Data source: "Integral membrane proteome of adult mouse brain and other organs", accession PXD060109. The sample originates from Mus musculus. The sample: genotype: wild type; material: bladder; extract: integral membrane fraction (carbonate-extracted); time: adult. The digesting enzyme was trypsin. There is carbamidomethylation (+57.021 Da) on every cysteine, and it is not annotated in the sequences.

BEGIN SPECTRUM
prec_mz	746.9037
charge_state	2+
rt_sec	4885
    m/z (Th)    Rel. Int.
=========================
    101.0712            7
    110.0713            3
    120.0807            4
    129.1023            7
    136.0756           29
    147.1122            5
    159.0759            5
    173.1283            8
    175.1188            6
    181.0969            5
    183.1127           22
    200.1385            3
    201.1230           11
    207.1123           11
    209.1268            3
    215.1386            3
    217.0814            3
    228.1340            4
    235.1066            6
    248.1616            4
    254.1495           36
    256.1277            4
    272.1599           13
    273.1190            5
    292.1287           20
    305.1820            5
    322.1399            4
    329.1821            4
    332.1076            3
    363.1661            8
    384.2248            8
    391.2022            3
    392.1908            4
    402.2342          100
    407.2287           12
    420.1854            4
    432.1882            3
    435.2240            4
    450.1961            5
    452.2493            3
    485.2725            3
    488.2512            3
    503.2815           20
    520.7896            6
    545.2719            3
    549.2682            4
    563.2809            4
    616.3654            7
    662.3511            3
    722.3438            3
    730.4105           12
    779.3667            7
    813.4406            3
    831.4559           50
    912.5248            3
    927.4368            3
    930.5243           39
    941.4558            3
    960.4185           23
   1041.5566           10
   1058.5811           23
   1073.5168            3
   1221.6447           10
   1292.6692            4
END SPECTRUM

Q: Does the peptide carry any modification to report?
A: No.

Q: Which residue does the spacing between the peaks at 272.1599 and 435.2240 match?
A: The gap is 163.0641, which matches tyrosine (Y), residue mass 163.0633.

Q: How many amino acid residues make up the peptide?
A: Residues: 14.

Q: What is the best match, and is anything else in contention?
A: LSAYQVTNLTPGTK, probability 0.99

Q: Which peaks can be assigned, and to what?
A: 101.0712 = immonium Q | 129.1023 = y1-H2O | 136.0756 = immonium Y | 147.1122 = y1 | 159.0759 = internal SA | 173.1283 = a2 | 183.1127 = b2-H2O | 200.1385 = internal QV-CO | 201.1230 = b2 | 207.1123 = internal AY-CO | 215.1386 = internal LT | 228.1340 = internal QV | 235.1066 = internal AY | 248.1616 = y2 | 254.1495 = b3-H2O | 256.1277 = internal TPG | 272.1599 = b3 | 292.1287 = internal YQ | 305.1820 = y3 | 322.1399 = internal SAY | 329.1821 = internal QVT | 363.1661 = internal AYQ | 384.2248 = y4-H2O | 402.2342 = y4 | 407.2287 = y8-H2O++ | 435.2240 = b4 | 450.1961 = internal SAYQ | 485.2725 = y5-H2O | 503.2815 = y5 | 520.7896 = y10-H2O++ | 545.2719 = b5-H2O | 563.2809 = b5 | 616.3654 = y6 | 662.3511 = b6 | 730.4105 = y7 | 813.4406 = y8-H2O | 831.4559 = y8 | 930.5243 = y9 | 1041.5566 = y10-NH3 | 1058.5811 = y10 | 1221.6447 = y11

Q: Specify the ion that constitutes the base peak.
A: m/z: 402.2342 | Ion: y4 | Description: the last 4 residues (PGTK), charge 1+

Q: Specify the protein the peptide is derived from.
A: Uroplakin-2 (Upk2, P38575), residues 101 to 114.

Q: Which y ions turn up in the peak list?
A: y1, y2, y3, y4, y5, y6, y7, y8, y9, y10 and y11.